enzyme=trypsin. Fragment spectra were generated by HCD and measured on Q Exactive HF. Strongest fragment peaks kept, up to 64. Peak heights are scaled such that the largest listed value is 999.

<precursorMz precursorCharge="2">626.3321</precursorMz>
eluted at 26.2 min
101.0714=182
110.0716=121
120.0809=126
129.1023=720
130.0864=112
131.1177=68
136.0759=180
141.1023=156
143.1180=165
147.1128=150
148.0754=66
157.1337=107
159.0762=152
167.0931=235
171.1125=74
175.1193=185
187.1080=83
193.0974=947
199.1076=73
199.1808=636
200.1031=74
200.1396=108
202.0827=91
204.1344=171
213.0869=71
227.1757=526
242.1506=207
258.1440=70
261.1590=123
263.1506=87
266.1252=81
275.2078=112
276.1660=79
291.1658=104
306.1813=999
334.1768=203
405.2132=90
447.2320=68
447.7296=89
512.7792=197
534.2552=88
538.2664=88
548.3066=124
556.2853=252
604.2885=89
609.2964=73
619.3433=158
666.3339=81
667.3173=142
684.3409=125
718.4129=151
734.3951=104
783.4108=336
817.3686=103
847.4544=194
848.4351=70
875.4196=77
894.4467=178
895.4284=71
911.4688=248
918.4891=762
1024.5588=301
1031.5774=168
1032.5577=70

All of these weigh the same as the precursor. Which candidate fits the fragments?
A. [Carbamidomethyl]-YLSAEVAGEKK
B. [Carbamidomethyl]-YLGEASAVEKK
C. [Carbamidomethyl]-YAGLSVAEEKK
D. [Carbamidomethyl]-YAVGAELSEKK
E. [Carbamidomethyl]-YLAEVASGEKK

E
Tally of matched b and y ions: 5 for A, 5 for B, 3 for C, 3 for D and 11 for E.

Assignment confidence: 0.85
Annotated peaks: a_2 = 306.1813 | a_1 = 193.0974 | y_9 = 918.4891 | y_1-H2O = 129.1023 | b_2 = 334.1768 | y_8 = 847.4544 | imm Y = 136.0759 | y_10 = 1031.5774 | y_6 = 619.3433 | y_7 = 718.4129 | y_1 = 147.1128 | y_5 = 548.3066 | y_2 = 275.2078 | y_1-NH3 = 130.0864 | b_3 = 405.2132 | b_4 = 534.2552 | internal VAS = 258.1440